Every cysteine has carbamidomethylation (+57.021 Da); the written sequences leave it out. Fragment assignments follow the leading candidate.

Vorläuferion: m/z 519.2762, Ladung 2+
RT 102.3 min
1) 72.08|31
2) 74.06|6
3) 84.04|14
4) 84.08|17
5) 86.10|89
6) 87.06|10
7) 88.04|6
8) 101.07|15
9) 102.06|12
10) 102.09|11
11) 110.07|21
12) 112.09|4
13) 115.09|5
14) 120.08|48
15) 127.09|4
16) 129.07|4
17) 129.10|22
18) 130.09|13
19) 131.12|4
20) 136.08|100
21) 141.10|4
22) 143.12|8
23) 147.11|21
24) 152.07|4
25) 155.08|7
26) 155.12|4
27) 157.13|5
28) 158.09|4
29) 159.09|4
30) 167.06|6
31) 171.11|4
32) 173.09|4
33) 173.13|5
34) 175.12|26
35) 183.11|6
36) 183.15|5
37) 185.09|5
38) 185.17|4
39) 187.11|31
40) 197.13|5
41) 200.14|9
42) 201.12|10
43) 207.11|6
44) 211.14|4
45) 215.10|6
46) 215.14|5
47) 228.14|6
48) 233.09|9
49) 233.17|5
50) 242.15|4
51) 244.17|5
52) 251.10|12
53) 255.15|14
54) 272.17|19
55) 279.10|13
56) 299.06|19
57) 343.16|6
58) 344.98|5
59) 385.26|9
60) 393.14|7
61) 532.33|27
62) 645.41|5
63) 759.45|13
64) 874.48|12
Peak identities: 175.12 = y1 +R; 272.17 = y2 +P; 385.26 = y3 +I; 532.33 = y4 +F; 645.41 = y5 +L; 759.45 = y6 +N; 874.48 = y7 +D; 279.10 = b2 +YD; 393.14 = b3 +N; 158.09 = y1-17; 255.15 = y2-17; 251.10 = a2; 183.15 = int IP-28; 200.14 = int NL-28; 211.14 = int IP; 228.14 = int NL; 343.16 = int DNL; 86.10 = imm(L/I); 87.06 = imm(N); 88.04 = imm(D); 112.09 = imm(R-17); 120.08 = imm(F); 136.08 = imm(Y)
Proposed sequence: YDNLFIPR, 99%
Modifications: none
Chemical formula: C49H72N12O13
Calculated monoisotopic mass: 1036.5342 Da
Bonds covered: 7 of 7
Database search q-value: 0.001
Neutral mass: 1036.538 Da
Order not shown by the fragments: none

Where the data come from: Species in the dataset: Caenorhabditis elegans and Homo sapiens. The digestion used trypsin. Acquisition details: instrument Q Exactive HF, fragmentation HCD.